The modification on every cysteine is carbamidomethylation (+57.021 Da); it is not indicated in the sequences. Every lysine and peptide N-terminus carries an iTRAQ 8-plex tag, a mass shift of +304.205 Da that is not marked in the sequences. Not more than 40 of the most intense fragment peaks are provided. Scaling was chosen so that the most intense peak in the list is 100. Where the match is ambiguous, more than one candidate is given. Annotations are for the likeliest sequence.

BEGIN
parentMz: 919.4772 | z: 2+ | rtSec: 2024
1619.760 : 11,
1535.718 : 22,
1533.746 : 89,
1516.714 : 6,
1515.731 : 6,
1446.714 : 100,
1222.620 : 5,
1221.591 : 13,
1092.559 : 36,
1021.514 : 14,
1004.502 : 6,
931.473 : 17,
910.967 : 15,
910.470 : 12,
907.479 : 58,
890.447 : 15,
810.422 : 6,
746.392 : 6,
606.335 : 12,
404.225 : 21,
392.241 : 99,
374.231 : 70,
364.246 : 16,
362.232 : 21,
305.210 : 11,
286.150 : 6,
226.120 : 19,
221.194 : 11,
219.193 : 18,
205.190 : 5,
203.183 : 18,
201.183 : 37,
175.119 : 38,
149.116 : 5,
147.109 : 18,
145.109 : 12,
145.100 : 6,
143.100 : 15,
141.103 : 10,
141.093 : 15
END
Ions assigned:
y1	175.119
y5	606.335
y7	810.422
y8	907.479
y9	1021.514
y10	1092.559
y11	1221.591
y13	1446.714
b1	392.241
b4	746.392
b6	931.473
y2-17	286.150
y8-17	890.447
y9-17	1004.502
a1	364.246
p-18^2	910.470
p-17^2	910.967
internal PQ	226.120
tag ion	305.210
Possible sequences: {"SPQEANPGFGFVQR": "99%"}
Modifications: only the fixed ones | Molecular formula: C75[13C]7H124N23[15N]O24 | Mass error: -1.5 ppm | Share of listed intensity explained: 54% | Backbone bonds with an ion: 8 of 13 | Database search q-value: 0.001 | Protein: Protein kinase domain-containing protein (PCOR1329_LOCUS57454, A0ABN9VHE1) | Protein positions: 318-331 | Neutral mass: 1836.940 Da

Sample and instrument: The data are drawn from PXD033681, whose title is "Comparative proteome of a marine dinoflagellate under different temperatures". The sample was obtained from Prorocentrum donghaiense. The sample: material: cells; medium: K medium in filtered seawater (30 psu); itraq mix: 19, 22, 25 and 28 °C, two biological replicates each. Proteolysis was carried out with trypsin. The instrument was Q Exactive, and the fragmentation method was HCD.